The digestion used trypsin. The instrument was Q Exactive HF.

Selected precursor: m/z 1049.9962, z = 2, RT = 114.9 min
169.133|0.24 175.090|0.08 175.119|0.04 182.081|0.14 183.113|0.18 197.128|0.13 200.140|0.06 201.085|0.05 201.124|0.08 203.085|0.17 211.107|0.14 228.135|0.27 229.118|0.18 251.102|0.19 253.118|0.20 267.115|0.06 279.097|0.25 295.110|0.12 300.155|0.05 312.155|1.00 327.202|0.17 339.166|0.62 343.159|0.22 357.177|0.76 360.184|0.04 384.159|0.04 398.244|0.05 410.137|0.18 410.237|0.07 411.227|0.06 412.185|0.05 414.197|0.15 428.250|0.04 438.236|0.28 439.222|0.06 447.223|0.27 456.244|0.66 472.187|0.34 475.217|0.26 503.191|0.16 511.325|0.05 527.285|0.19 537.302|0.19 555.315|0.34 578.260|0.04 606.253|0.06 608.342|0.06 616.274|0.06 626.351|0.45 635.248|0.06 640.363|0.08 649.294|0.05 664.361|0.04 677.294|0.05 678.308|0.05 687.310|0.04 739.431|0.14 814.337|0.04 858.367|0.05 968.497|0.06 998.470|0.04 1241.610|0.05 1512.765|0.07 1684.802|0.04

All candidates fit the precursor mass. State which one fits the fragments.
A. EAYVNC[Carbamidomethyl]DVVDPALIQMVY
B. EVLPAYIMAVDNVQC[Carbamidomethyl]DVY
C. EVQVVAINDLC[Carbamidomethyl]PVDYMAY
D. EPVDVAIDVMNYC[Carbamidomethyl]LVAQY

Selected: C, EVQVVAINDLC[Carbamidomethyl]PVDYMAY. b and y ions with a match: 3 for A, 2 for B, 12 for C and 1 for D.

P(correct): 99%
Marked peaks: y1 182.081; y2 253.118; y3 384.159; y7 858.367; b2 229.118; b3 357.177; b4 456.244; b5 555.315; b6 626.351; b7 739.431; b9 968.497; b11 1241.610; b2-H2O 211.107; b3-H2O 339.166; b4-H2O 438.236; b4-NH3 439.222; b5-H2O 537.302; b6-H2O 608.342; a2 201.124; a4 428.250; PV-CO internal 169.133; MA-CO internal 175.090; PV internal 197.128; VQ-CO internal 200.140; MA internal 203.085; VQ internal 228.135; DY-CO internal 251.102; YM-CO internal 267.115; DY internal 279.097; YM internal 295.110; PVD internal 312.155; VQV internal 327.202; IND internal 343.159; QVVA internal 398.244; DYM internal 410.137; AIND internal 414.197; C[Carbamidomethyl]PVD internal 472.187; PVDY internal 475.217; NDLC[Carbamidomethyl] internal 503.191; PVDYM internal 606.253; PVDYMA internal 677.294; PVDYMA internal M+1 678.308